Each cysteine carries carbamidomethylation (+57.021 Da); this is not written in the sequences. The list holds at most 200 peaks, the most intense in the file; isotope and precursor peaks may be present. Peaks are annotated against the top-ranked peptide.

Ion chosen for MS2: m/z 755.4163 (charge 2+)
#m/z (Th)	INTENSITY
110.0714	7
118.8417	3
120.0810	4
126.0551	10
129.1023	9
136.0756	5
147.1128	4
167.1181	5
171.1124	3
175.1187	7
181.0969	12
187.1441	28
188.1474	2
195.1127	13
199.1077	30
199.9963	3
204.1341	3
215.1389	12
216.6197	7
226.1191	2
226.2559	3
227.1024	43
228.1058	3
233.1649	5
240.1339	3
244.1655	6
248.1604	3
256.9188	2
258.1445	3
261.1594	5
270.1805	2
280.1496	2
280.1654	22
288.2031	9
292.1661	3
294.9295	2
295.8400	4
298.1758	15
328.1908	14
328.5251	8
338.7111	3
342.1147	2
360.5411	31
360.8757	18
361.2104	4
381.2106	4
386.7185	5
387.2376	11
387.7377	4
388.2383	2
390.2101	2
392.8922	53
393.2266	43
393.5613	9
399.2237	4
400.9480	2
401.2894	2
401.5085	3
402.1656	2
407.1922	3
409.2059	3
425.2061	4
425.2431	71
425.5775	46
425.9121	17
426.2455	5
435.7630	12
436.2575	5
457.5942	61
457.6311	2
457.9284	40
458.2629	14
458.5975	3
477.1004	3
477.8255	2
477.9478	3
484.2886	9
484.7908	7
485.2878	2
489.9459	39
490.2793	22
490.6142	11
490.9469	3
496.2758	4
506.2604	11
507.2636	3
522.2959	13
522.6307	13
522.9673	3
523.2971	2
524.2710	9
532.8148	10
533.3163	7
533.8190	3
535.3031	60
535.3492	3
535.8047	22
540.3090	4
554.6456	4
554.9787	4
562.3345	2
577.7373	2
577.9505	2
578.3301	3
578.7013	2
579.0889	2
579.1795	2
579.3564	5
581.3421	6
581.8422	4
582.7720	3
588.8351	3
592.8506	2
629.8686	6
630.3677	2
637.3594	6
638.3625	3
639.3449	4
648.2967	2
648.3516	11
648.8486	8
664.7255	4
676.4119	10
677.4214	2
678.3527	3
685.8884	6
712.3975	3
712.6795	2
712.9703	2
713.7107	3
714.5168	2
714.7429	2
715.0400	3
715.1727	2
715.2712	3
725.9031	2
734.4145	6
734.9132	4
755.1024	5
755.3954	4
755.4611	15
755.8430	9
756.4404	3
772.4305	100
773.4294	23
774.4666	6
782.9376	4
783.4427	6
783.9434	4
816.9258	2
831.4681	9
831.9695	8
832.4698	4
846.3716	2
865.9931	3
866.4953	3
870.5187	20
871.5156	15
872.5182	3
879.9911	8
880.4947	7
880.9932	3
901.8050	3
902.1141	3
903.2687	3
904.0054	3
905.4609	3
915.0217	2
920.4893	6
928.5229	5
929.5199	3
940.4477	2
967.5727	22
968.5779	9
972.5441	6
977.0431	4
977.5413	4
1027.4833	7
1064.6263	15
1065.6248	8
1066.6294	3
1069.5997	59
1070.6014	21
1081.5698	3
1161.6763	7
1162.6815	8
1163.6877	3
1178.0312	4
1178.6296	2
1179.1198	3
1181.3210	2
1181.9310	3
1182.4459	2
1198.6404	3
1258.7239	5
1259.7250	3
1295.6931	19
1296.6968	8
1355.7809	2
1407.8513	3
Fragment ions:
y1	175.1187
a2	187.1441
a2 13C	188.1474
b2	215.1389
int(PTV-18)	280.1654
int(PTV)	298.1758
y7(2+)	386.7185
y3	390.2101
int(TVPT)	399.2237
int(PEPT)	425.2061
y8(2+)	436.2575
int(PTVPT)	496.2758
int(PEPTV)	524.2710
y10(2+)	535.3031
y10(2+) 13C	535.8047
y12(2+)	648.3516
y12(2+) 13C	648.8486
y7	772.4305
y7 13C	773.4294
y9	972.5441
y10	1069.5997
y10 13C	1070.6014
y11	1198.6404
y12	1295.6931
y12 13C	1296.6968
Candidate sequences:
* TIPEPTVPTAIQSR - 0.90
Formula: C66H112N18O22 | Monoisotopic mass: 1508.8199 Da | Error: -1.2 ppm | Matched intensity: 26% | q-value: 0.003 | Protein's organism: Phaffia rhodozyma | Measured neutral mass: 1508.818 Da | Order not shown by the fragments: T1-I2, P8-I11, Q12-S13

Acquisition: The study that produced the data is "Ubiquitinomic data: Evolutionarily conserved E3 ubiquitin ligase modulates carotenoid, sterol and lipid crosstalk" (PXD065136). Species: Phaffia rhodozyma. Sample conditions: strain: CBS 6938; genotype: wild type; material: cells; time: 12 h culture; extract: K-ε-GG ubiquitin remnant peptide enrichment. Digestion of the proteins employed trypsin. The measurements used Q Exactive HF-X as the mass spectrometer and HCD for fragmentation.